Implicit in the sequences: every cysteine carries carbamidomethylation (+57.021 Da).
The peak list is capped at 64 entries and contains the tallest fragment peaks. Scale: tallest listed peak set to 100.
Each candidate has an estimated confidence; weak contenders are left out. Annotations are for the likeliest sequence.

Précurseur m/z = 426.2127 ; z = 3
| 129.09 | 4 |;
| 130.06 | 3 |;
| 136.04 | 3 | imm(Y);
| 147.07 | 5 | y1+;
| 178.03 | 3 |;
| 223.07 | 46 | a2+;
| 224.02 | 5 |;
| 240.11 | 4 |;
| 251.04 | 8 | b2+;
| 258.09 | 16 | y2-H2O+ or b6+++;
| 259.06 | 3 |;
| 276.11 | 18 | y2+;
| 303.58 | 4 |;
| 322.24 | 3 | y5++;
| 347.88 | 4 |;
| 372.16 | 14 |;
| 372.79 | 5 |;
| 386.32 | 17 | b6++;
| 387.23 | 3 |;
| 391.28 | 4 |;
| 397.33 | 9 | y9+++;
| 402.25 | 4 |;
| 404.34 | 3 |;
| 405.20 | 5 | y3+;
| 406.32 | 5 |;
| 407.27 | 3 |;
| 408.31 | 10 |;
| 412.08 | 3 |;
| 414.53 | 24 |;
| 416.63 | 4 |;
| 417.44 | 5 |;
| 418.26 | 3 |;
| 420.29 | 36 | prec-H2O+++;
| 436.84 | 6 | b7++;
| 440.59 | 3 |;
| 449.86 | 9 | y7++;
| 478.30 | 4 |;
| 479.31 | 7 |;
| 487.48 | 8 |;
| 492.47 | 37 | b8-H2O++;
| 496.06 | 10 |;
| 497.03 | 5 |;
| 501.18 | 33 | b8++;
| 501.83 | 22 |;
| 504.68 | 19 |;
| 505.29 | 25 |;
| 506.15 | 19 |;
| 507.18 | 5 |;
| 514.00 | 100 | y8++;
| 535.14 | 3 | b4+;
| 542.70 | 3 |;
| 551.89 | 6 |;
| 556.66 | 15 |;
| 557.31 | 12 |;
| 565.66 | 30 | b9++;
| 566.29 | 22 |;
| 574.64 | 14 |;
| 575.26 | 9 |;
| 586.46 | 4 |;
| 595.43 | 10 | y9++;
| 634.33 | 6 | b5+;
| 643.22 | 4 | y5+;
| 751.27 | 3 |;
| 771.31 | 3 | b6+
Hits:
1) SYQRVHTEEK (secure)
Matched intensity: 55%
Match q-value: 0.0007
Residues the ladder does not order: none

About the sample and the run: The sample: run type: standard; material: synthetic tryptic peptide pool. Instrument = Orbitrap Fusion ETD; fragmentation = CID. Fragment masses are of low resolution, good to about 0.5 m/z. The sample consists of synthetic peptides.